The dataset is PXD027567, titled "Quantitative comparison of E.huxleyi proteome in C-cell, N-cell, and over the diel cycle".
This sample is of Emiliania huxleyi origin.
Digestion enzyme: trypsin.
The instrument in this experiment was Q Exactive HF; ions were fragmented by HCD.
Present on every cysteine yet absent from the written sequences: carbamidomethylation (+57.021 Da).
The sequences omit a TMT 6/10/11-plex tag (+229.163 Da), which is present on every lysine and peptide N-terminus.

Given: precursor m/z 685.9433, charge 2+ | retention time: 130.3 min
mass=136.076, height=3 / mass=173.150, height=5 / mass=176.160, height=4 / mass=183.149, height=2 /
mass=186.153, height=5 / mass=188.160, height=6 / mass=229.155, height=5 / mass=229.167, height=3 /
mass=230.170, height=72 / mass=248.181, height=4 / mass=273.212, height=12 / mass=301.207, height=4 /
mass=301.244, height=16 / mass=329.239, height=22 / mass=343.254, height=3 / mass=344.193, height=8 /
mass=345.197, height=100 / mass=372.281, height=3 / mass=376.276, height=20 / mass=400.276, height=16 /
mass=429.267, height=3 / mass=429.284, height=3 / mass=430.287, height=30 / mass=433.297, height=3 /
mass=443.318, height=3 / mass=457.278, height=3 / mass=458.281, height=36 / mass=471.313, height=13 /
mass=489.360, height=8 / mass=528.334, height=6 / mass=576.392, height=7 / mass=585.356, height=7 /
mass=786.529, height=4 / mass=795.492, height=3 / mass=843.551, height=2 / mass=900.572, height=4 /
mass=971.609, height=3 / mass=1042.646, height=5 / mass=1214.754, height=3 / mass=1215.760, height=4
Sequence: VAAGGPLSLK
P(correct): 0.99
Close rivals: -
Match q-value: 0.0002
Order not fixed by the main ion series: P6-L7
Fragment ions: y1 (376.276), y2 (489.360), y3 (576.392), y5 (786.529), y6 (843.551), y7 (900.572), y8 (971.609), y9 (1042.646), b1 (329.239), b2 (400.276), b3 (471.313), b4 (528.334), b5 (585.356), b7 (795.492), a1 (301.244), a2 (372.281), a3 (443.318), whole tag (230.170)